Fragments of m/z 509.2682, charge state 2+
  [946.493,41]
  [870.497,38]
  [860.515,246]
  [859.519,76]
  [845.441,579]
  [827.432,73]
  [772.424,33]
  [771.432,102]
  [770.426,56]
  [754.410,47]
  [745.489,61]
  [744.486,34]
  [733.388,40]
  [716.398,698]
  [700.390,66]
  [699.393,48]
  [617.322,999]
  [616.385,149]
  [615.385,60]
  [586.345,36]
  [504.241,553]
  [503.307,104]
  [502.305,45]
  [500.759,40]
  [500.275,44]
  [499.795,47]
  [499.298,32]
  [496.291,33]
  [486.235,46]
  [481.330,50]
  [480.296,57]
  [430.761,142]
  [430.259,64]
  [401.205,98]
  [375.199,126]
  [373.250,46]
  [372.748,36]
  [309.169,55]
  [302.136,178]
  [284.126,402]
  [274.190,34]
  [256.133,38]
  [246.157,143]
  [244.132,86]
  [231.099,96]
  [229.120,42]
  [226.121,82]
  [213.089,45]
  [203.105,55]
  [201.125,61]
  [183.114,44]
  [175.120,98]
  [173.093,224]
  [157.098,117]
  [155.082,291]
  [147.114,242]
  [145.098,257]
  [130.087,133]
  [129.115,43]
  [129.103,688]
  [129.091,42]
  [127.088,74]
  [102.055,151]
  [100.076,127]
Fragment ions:
  175.120 y1
  246.157 y2
  375.199 y3
  504.241 y4
  617.322 y5
  309.169 y5++
  716.398 y6
  845.441 y7
  946.493 y8
  173.093 b2
  302.136 b3
  401.205 b4
  486.235 y4-H2O
  827.432 y7-H2O
  155.082 b2-H2O
  284.126 b3-H2O
  145.098 a2
  500.759 precursor-NH3++
  201.125 int EV-CO
  203.105 int TE-CO
  213.089 int TE-H2O
  229.120 int EV
  231.099 int TE
  102.055 immonium E
  129.115 immonium R
Proposed sequence: ATEVIEEAR
Reliability: firm
Chemical formula: C42H72N12O17 | Monoisotopic mass: 1016.5138 Da | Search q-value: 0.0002 | Source protein: Uncharacterized protein (C3Y92_05220, A0A4P6HJN2) | Measured neutral mass: 1016.522 Da | Residues the ladder does not order: none

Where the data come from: Enzymatic digestion was performed using trypsin. Instrument and fragmentation method: Orbitrap Exploris 480, HCD.